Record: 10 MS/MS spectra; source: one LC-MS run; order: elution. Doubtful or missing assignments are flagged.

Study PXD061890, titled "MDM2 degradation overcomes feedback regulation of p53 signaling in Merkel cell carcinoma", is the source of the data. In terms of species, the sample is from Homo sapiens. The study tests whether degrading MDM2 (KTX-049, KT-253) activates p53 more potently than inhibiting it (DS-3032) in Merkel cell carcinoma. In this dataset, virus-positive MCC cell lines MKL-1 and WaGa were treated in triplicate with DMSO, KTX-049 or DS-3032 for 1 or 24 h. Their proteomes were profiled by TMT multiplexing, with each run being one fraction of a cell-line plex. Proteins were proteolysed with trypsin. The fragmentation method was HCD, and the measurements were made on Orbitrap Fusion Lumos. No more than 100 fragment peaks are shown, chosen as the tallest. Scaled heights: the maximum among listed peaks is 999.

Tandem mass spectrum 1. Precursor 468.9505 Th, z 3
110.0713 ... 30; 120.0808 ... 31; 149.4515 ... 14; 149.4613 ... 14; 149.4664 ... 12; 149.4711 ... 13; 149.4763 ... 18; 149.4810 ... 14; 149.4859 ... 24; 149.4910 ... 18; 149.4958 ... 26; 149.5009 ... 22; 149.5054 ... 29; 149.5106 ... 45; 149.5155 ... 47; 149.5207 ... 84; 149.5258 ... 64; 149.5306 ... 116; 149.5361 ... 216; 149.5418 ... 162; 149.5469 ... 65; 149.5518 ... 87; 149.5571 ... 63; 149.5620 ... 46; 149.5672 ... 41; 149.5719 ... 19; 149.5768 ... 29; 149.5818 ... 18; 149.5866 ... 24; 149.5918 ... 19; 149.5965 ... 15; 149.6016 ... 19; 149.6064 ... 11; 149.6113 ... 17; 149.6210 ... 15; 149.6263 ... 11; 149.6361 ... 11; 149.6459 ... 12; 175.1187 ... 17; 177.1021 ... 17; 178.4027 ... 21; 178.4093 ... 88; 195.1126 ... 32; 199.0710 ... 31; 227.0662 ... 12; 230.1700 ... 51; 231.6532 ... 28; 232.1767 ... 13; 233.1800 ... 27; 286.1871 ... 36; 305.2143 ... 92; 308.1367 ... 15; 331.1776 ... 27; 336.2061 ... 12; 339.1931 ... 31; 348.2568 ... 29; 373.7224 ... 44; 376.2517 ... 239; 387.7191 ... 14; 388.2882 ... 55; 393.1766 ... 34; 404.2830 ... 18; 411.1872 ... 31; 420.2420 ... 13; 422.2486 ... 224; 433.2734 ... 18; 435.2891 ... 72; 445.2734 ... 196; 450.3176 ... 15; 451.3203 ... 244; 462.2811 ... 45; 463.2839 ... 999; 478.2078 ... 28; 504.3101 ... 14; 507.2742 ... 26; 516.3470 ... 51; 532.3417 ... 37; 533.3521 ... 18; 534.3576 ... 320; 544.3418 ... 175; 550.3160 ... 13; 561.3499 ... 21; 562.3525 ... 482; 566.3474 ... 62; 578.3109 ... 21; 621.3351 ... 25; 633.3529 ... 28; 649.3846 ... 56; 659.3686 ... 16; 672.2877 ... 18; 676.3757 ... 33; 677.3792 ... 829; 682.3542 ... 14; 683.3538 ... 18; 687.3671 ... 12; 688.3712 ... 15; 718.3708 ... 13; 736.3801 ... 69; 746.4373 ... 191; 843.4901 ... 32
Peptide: (tmtpro)-ASVPPT(-h2o)DK(tmtpro)
Posterior probability: 0.90
Competing matches: none
Peak annotations: b2 = 463.2839, b3 = 562.3525, a3 = 534.3576, y1 = 451.3203, b1 = 376.2517, y5^2 = 422.2486, b2-18 = 445.2734, y4 = 746.4373, b3-18 = 544.3418, cleaved tag = 305.2143, a2 = 435.2891, y2 = 566.3474, y3 = 649.3846, y4^2 = 373.7224, int(PPT(-h2o)D) = 393.1766, int(PP) = 195.1126, y5 = 843.4901, int(T(-h2o)D) = 199.0710, a1 = 348.2568

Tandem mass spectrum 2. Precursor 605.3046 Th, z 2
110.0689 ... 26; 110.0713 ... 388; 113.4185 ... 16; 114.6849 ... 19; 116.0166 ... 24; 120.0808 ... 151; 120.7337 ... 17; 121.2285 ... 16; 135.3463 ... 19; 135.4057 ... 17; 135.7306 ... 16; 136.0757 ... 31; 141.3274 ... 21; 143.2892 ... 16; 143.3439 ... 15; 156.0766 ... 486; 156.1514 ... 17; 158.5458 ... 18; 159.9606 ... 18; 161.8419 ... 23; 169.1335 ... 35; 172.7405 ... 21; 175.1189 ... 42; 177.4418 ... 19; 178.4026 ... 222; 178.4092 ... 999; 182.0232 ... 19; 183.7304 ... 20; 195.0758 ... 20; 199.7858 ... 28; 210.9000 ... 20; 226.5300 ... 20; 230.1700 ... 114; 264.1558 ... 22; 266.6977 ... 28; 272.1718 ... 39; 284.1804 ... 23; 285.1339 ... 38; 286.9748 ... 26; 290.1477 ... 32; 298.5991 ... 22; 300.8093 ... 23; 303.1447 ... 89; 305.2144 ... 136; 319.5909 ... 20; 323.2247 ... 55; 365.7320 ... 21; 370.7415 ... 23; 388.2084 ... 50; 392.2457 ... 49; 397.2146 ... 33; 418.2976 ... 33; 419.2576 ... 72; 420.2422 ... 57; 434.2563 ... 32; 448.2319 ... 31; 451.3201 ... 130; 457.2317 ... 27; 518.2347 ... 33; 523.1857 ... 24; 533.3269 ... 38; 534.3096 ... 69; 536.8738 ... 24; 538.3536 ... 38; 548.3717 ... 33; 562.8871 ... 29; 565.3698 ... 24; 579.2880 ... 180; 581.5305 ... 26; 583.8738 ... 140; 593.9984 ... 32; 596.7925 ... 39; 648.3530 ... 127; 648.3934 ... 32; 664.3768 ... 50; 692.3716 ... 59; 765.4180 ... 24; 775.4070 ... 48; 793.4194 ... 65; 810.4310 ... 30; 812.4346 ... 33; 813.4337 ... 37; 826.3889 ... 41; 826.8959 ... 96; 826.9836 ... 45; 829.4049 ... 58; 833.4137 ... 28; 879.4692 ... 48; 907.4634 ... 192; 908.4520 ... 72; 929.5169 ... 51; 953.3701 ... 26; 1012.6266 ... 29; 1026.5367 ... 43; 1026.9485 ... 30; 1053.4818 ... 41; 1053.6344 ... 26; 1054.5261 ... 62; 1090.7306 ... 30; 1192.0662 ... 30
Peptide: (tmtpro)-NC(cam)LTNFH
Posterior probability: 0.98
Competing matches: none
Peak annotations: y1 = 156.0766, imm H = 110.0713, b5 = 907.4634, b2 = 579.2880, imm F = 120.0808, cleaved tag = 305.2144, y2 = 303.1447, b1 = 419.2576, b4 = 793.4194, b6 = 1054.5261, b3 = 692.3716, a3 = 664.3768, b4-18 = 775.4070, a5 = 879.4692, a6 = 1026.5367, parent-17^2 = 596.7925, y2-18 = 285.1339, y4 = 518.2347

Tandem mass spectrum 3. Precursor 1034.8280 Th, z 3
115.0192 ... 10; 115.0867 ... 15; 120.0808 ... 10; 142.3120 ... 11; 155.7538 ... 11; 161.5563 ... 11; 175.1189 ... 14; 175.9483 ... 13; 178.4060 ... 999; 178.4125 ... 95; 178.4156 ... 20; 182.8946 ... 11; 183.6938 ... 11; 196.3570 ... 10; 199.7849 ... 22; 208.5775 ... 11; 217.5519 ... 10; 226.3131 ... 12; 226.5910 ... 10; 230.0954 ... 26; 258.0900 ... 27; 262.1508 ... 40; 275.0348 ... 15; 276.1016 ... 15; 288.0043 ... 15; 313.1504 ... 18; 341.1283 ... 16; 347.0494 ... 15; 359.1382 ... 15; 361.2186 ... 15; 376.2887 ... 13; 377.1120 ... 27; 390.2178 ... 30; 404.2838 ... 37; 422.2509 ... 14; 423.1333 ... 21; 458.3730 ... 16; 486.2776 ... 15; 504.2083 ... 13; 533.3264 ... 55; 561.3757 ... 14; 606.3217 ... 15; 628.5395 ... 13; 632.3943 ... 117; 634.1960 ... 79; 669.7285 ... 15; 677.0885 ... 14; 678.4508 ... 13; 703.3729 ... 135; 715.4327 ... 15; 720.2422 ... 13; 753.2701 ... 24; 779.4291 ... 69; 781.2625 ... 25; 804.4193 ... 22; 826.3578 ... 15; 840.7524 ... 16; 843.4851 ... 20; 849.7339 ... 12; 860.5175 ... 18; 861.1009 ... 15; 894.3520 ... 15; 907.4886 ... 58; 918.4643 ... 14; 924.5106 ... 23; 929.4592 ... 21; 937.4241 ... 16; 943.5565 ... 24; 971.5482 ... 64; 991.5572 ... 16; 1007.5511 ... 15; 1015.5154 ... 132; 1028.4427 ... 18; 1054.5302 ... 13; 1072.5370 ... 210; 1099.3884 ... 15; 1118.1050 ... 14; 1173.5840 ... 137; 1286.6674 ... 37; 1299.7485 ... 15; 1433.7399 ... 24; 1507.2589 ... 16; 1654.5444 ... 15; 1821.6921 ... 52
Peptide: (tmtpro)-VEVM(ox)QQPC(cam)TC(cam)DFLTGPNTPSSAVSR at M+1
Posterior probability: 0.99
Competing matches: none
Peak annotations: y11 = 1072.5370, y12 = 1173.5840, y7 = 703.3729, y10 = 1015.5154, b3 = 632.3943, int(PC(cam)TC(cam)D) = 634.1960, b4 = 779.4291, b6-64 = 971.5482, b5 = 907.4886, b2 = 533.3264, y2 = 262.1508, b1 = 404.2838, y13 = 1286.6674, int(TC(cam)D) = 377.1120, int(PC(cam)TC(cam)DF) = 781.2625, y14 = 1433.7399, y8 = 804.4193, int(C(cam)DF) = 423.1333, b5-64 = 843.4851, int(PNT) = 313.1504, int(PC(cam)T-18) = 341.1283, y3 = 361.2186, int(PC(cam)T) = 359.1382, b4-64 = 715.4327, y6 = 606.3217, y1 = 175.1189, y9 = 918.4643, a1 = 376.2887, y11-18 = 1054.5302, int(EVM(ox)Q) = 504.2083, imm F = 120.0808

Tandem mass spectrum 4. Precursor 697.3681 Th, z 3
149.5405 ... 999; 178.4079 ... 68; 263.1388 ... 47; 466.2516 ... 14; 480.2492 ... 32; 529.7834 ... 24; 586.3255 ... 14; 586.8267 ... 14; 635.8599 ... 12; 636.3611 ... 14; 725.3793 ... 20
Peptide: (tmtpro)-EYQPHVIVSTTGPNPF
Posterior probability: 0.90
Competing matches: none
Peak annotations: y2 = 263.1388, b5^2 = 480.2492, b6^2 = 529.7834, b3 = 725.3793, b7^2 M+1 = 586.8267, b7^2 = 586.3255, b8^2 M+1 = 636.3611, b8^2 = 635.8599

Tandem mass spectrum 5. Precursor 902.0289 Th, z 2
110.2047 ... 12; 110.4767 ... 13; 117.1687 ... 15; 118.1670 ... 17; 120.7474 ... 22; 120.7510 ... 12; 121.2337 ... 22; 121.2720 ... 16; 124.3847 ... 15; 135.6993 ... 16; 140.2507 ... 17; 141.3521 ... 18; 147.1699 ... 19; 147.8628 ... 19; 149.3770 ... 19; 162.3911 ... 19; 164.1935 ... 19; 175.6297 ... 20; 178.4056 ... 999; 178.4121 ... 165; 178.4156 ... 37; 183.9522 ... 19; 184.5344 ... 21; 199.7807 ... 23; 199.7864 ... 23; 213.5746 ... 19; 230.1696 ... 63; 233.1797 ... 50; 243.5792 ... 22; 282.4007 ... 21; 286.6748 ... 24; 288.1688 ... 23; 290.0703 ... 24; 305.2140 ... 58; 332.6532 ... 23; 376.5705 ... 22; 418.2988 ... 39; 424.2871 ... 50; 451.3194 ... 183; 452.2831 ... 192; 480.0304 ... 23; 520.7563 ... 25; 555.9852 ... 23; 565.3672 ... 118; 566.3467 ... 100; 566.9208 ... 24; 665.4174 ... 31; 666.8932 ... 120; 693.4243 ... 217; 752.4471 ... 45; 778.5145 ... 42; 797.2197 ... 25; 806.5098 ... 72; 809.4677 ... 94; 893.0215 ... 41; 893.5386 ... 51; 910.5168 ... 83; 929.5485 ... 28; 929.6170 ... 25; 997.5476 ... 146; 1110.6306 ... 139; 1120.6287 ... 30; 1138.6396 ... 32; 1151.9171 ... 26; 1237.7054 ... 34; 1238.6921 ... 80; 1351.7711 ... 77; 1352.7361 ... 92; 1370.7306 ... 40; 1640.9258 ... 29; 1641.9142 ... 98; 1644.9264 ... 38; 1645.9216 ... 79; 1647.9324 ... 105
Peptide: (tmtpro)-FLQLSTGSVDK(tmtpro)
Posterior probability: 0.99
Competing matches: none
Peak annotations: b3 = 693.4243, b1 = 452.2831, y1 = 451.3194, y7 = 997.5476, y8 = 1110.6306, b2 = 565.3672, y2 = 566.3467, y5 = 809.4677, b10 = 1352.7361, y6 = 910.5168, y9 = 1238.6921, y10 = 1351.7711, b4 = 806.5098, cleaved tag = 305.2140, b5 = 893.5386, a1 = 424.2871, y4 = 752.4471, a4 = 778.5145, parent-18^2 = 893.0215, b9 = 1237.7054, b8 = 1138.6396, y3 = 665.4174, b8-18 = 1120.6287

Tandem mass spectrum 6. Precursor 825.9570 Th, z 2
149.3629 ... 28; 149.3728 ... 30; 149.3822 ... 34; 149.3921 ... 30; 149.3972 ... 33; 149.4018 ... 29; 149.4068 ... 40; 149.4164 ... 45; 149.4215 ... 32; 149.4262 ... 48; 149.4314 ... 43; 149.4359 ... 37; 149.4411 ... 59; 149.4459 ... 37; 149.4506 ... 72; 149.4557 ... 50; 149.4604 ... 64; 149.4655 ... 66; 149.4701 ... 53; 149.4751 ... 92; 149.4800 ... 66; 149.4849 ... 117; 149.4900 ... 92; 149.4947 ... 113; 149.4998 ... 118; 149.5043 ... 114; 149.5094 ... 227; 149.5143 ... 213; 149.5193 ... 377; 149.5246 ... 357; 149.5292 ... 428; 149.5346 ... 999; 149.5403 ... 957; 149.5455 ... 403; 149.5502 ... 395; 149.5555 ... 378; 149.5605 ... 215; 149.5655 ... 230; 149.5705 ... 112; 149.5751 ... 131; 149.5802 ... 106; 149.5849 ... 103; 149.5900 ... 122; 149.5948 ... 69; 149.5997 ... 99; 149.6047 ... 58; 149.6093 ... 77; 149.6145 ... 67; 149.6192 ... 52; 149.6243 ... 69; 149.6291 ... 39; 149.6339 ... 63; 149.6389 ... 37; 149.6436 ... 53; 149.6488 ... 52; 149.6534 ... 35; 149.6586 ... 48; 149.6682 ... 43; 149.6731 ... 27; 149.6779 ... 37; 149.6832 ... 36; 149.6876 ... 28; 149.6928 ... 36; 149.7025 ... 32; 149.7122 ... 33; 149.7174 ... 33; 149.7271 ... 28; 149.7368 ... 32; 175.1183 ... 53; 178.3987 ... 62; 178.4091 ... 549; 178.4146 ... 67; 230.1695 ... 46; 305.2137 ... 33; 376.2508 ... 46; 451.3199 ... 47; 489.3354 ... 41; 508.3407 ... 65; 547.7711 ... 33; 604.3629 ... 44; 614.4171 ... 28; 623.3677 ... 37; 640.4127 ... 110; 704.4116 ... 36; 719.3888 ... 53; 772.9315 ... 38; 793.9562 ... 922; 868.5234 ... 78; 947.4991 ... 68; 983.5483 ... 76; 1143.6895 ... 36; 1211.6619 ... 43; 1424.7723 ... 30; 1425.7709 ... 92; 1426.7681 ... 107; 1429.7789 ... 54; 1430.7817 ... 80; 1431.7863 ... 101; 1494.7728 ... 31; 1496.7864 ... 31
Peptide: none found

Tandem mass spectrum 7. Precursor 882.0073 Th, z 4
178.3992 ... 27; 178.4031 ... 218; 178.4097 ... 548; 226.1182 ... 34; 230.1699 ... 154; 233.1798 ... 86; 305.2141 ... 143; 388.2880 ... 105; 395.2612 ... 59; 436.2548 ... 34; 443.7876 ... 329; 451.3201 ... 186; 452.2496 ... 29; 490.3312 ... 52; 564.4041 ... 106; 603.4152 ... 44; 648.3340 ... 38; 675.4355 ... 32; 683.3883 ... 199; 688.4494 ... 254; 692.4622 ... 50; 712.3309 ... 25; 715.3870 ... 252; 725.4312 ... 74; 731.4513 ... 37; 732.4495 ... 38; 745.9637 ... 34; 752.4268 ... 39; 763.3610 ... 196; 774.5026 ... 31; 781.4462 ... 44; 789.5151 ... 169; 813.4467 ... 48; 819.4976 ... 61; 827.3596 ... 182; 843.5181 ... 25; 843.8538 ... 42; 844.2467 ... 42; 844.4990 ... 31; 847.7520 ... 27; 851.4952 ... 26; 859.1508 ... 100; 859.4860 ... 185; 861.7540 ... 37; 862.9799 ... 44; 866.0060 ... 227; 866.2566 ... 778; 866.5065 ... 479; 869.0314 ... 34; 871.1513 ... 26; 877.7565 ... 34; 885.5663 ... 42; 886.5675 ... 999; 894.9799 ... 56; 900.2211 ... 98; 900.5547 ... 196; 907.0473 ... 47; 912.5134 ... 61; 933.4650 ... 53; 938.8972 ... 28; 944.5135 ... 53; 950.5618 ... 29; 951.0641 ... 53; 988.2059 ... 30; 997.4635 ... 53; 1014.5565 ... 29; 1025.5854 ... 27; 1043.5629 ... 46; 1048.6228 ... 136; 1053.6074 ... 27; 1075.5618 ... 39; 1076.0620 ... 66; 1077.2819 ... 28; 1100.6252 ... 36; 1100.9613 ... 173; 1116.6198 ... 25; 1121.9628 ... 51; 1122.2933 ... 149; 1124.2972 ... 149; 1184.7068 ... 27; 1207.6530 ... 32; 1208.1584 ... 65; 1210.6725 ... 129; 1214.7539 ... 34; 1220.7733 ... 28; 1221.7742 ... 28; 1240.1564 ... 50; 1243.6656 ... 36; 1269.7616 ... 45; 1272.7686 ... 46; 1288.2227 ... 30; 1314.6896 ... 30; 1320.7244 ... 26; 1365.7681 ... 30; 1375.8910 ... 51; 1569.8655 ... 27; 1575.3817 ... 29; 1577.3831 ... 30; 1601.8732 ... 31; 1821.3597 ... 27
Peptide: (tmtpro)-MM(ox)EN(deam)GIK(tmtpro)PVYVFDGK(tmtpro)PPQLK(tmtpro)
Posterior probability: 0.50
Competing matches: (tmtpro)-M(ox)MEN(deam)GIK(tmtpro)PVYVFDGK(tmtpro)PPQLK(tmtpro) (prob. 0.45)
Peak annotations (best match): y5 = 886.5675, parent-64^4 M+1 = 866.2566, parent-64^4 M+2 = 866.5065, y5^2 = 443.7876, y7^2 = 688.4494, b7^2 = 715.3870, parent-64^4 = 866.0060, y16^3 M+1 = 900.5547, b4-64 = 763.3610, y1 = 451.3201, b4 = 827.3596, y4 = 789.5151, cleaved tag = 305.2141, y13^2 = 1048.6228, y2 = 564.4041, y16^3 = 900.2211, b13^2 M+1 = 1076.0620, y9^2 = 819.4976, y4^2 = 395.2612, b10^2 = 894.9799, b6-64 = 933.4650, b6 = 997.4635, b11^2 = 944.5135, y11^2 M+1 = 951.0641, y7 = 1375.8910, y3 = 692.4622, b9^2 = 813.4467, int(GIK(tmtpro)) = 603.4152, y14^3 M+1 = 843.8538, b13^2 = 1075.5618, int(FDGK(tmtpro)) = 752.4268, b3-64 = 648.3340, y10^2 = 869.0314, b1 = 436.2548, parent-17^4 = 877.7565, y8^2 = 745.9637, y3-17 = 675.4355, b7-64 = 1365.7681, y11^2 = 950.5618, y14^3 = 843.5181, b3 = 712.3309

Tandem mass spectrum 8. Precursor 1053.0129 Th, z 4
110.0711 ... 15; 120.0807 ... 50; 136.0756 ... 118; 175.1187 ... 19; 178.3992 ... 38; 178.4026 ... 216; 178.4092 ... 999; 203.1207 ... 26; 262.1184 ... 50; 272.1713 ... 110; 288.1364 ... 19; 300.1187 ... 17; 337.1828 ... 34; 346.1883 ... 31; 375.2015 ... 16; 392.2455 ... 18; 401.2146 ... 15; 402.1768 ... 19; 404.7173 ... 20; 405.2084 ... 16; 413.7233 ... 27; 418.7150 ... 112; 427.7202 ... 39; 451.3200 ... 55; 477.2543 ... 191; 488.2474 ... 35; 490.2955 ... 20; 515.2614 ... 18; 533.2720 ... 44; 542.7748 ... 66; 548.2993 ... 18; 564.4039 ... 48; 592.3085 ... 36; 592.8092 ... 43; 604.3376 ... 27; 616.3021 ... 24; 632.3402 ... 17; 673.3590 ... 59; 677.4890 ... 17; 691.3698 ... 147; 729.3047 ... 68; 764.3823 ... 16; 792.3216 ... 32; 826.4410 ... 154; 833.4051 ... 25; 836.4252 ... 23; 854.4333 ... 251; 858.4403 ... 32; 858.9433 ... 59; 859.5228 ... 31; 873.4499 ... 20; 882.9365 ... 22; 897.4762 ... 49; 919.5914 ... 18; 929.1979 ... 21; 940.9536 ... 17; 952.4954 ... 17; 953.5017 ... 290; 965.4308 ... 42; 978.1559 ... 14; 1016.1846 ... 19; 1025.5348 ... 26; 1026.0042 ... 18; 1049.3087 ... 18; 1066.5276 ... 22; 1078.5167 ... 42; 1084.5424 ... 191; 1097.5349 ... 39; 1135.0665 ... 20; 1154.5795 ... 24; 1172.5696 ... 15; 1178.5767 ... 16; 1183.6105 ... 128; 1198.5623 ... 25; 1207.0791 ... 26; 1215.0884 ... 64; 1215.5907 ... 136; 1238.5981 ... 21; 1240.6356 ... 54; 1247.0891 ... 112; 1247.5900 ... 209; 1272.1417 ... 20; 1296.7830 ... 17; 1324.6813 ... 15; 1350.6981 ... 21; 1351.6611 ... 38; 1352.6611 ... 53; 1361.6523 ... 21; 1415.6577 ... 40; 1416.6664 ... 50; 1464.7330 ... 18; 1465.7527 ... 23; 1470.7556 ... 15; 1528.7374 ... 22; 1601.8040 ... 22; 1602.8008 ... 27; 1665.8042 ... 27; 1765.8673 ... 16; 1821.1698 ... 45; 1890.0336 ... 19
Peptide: (tmtpro)-NANSYVMVGTFNLPSDGSAVDVHINM(ox)EQAPIQSEPR at M+1
Posterior probability: 0.90
Competing matches: (tmtpro)-NANSYVMVGTFN(deam)LPSDGSAVDVHINM(ox)EQAPIQSEPR (prob. 0.05)
Peak annotations (best match): b6 = 953.5017, b5 = 854.4333, y23^2 M+1 = 1247.5900, b7 = 1084.5424, y7 = 826.4410, b4 = 691.3698, y23-64^2 M+1 = 1215.5907, b8 = 1183.6105, imm Y = 136.0756, y23^2 = 1247.0891, y2 = 272.1713, y23-64^2 = 1215.0884, b4-18 = 673.3590, b9 = 1240.6356, y12-64 M+1 = 1352.6611, imm F = 120.0807, y12 M+1 = 1416.6664, y8 = 897.4762, y12 = 1415.6577, y20^2 = 1097.5349, y12-64 = 1351.6611, y4 = 488.2474, y14 = 1665.8042, y7^2 = 413.7233, b12 = 1602.8008, b3 = 604.3376, y9 = 1025.5348, y22^2 = 1198.5623, y14^2 = 833.4051, y5 = 616.3021, y10 = 1154.5795, b5-18 = 836.4252, b7-18 = 1066.5276, y14-64 = 1601.8040, y15^2 = 882.9365, y13 = 1528.7374, y7-18^2 = 404.7173, b2 = 490.2955, y1 = 175.1187, int(MVG) = 288.1364, int(PSD) = 300.1187, y7-17^2 = 405.2084, int(FNL) = 375.2015, y3 = 401.2146, imm H = 110.0711

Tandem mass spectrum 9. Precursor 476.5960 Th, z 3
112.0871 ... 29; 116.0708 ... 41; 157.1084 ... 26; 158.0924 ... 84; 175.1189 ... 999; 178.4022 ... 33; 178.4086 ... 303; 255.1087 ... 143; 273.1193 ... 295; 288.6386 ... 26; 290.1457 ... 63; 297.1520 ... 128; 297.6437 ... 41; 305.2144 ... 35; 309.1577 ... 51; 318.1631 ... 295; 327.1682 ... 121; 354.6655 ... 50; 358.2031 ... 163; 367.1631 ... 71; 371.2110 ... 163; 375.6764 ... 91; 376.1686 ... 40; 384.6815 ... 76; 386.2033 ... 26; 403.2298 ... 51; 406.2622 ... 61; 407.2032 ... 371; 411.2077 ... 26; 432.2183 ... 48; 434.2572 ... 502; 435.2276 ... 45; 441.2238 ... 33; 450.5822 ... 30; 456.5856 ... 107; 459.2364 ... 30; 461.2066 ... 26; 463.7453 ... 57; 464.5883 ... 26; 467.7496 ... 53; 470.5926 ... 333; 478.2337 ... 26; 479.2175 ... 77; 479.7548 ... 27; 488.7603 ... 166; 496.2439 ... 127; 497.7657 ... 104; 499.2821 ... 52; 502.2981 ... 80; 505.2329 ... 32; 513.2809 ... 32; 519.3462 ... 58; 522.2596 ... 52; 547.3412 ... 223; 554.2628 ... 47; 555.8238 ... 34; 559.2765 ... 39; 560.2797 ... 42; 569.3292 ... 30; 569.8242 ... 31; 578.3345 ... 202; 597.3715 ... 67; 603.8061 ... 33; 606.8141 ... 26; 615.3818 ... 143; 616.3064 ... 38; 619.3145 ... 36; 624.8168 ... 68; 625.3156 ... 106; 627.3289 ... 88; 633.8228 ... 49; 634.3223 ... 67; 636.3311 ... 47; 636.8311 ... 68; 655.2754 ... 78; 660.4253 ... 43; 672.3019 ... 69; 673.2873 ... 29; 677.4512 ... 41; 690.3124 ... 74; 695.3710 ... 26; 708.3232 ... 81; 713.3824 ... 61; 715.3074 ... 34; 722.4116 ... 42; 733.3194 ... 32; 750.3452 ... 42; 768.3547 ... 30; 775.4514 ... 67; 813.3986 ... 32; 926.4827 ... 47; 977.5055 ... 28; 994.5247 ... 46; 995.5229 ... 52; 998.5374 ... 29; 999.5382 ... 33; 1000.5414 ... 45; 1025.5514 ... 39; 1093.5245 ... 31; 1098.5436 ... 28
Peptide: (tmtpro)-EIIDLVLDR, carrying a calcium ion in place of two protons (+37.947 Da) at an undetermined site
Posterior probability: 0.90
Competing matches: none
Peak annotations: y1 = 175.1189, b1 = 434.2572, parent-18^3 = 470.5926, y2-17 = 273.1193, b2 = 547.3412, y8-18^2 = 488.7603, y5 = 615.3818, y8^2 = 497.7657, y6-18^2 = 375.6764, y1-17 = 158.0924, y4 = 502.2981, int(ID(ca)LV) = 479.2175, y6^2 = 384.6815, y5-18 = 597.3715, y2 = 290.1457, a1 = 406.2622, a2 = 519.3462, y8 M+1 = 995.5229, y3 = 403.2298, y7-18^2 = 432.2183, b5 = 926.4827, y8 = 994.5247, b3 = 660.4253, y6-18 = 750.3452, y6-17^2 = 376.1686, b6 = 1025.5514, cleaved tag = 305.2144, y7^2 = 441.2238, b4 = 813.3986, y6 = 768.3547, imm R-17 = 112.0871, y8-17 = 977.5055, y3-17 = 386.2033, y1-18 = 157.1084

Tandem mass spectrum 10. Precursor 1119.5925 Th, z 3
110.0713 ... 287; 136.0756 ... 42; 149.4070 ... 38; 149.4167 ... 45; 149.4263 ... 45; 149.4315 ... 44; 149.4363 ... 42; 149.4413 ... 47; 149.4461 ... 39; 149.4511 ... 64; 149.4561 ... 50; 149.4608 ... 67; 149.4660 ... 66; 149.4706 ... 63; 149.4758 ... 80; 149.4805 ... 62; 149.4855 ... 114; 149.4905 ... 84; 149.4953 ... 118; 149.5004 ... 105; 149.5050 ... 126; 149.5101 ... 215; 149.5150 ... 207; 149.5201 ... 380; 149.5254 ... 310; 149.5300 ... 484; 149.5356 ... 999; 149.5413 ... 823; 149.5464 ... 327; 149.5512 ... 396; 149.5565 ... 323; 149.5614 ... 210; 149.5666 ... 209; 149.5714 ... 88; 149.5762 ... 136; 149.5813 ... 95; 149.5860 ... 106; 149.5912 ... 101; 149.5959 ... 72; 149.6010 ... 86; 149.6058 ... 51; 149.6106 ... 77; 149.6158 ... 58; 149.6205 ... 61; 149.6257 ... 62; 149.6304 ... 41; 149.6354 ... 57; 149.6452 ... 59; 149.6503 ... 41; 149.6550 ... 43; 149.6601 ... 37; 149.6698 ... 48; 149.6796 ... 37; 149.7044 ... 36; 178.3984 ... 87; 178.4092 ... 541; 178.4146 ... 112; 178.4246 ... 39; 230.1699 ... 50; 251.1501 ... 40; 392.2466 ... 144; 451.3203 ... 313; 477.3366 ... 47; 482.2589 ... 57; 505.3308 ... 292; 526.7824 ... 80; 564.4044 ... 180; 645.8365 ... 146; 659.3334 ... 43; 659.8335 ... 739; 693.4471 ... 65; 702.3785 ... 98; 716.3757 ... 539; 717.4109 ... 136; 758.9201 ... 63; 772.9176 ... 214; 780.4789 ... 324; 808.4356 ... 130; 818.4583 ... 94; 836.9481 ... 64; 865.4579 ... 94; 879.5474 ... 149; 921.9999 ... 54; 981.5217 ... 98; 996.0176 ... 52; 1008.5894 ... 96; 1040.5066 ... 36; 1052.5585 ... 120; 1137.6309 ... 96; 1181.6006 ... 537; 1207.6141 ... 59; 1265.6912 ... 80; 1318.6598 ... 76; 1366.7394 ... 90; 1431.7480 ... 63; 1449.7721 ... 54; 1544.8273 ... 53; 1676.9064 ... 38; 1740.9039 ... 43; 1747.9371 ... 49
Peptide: (tmtpro)-SIPDTYAEHLIAGGLM(ox)TQEEVSEIK(tmtpro) at M+1
Posterior probability: 0.99
Competing matches: none
Peak annotations: b9^2 = 659.8335, b10^2 = 716.3757, b8 = 1181.6006, y4 = 780.4789, y1 = 451.3203, b2 = 505.3308, imm H = 110.0713, b11^2 = 772.9176, y2 = 564.4044, y5 = 879.5474, b1 = 392.2466, b4 = 717.4109, b12^2 = 808.4356, b7 = 1052.5585, b6 = 981.5217, y7 = 1137.6309, y6 = 1008.5894, b14^2 = 865.4579, b5 = 818.4583, y9 = 1366.7394, y8 = 1265.6912, b9 = 1318.6598, y3 = 693.4471, b13^2 = 836.9481, b10 = 1431.7480, b15^2 = 921.9999, y10-64 = 1449.7721, b11 = 1544.8273, y14-64 = 1747.9371, a2 = 477.3366, y13 = 1740.9039, imm Y = 136.0756, y13-64 = 1676.9064